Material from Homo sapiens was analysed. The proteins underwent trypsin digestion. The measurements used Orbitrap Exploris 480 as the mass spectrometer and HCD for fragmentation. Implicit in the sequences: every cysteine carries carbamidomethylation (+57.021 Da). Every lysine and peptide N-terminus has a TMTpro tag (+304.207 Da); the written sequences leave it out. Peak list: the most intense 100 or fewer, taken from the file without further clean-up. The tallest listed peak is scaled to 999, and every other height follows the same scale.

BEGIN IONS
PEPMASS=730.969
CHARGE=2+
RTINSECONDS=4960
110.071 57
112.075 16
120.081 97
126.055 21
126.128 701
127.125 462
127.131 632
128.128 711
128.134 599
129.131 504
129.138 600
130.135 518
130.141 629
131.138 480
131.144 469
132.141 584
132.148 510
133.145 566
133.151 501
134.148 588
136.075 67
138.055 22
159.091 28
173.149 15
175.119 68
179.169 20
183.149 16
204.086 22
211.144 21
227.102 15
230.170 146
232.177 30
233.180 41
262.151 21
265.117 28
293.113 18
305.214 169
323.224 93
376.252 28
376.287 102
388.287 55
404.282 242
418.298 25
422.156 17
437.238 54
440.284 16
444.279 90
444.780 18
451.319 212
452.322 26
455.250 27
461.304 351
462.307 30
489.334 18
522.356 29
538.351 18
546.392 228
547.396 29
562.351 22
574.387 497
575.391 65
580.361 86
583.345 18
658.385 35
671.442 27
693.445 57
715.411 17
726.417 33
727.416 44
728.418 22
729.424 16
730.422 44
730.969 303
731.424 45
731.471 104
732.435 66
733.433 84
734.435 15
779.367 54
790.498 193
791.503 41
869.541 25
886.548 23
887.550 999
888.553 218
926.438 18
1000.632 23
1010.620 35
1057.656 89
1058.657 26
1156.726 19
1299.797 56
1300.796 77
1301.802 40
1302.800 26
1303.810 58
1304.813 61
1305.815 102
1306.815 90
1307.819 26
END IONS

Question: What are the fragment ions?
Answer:
- y1, 451.319
- y2, 580.361
- y3, 693.445
- y4, 790.498
- y5, 887.550
- y5(2+), 444.279
- y6, 1000.632
- y7, 1057.656
- b1, 404.282
- b2, 461.304
- b3, 574.387
- b4, 671.442
- b7, 1010.620
- y2-18, 562.351
- y5-18, 869.541
- a1, 376.287
- a3, 546.392
- p(2+), 730.969
- int. LP-28, 183.149
- int. LP, 211.144
- int. PPLE, 437.238
- cleaved tag, 305.214
- tag reporter, 126.128
- tag reporter, 127.125
- tag reporter, 127.131
- tag reporter, 128.128
- tag reporter, 128.134
- tag reporter, 129.131
- tag reporter, 129.138
- tag reporter, 130.135
- tag reporter, 130.141
- tag reporter, 131.138
- tag reporter, 131.144
- tag reporter, 132.141
- tag reporter, 132.148
- tag reporter, 133.145
- tag reporter, 133.151
- tag reporter, 134.148
- y5(2+) 13C, 444.780
- y1 13C, 452.322
- b2 13C, 462.307
- a3 13C, 547.396
- b3 13C, 575.391
- p(2+) 13C, 731.471
- y4 13C, 791.503
- y5 13C, 888.553
- y7 13C, 1058.657

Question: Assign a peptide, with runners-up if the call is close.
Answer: VGLPPLEK (99%)

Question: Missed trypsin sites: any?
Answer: There are none.

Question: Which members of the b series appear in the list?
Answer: b1, b2, b3, b4 and b7.

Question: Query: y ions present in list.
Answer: y1, y2, y3, y4, y5, y6 and y7.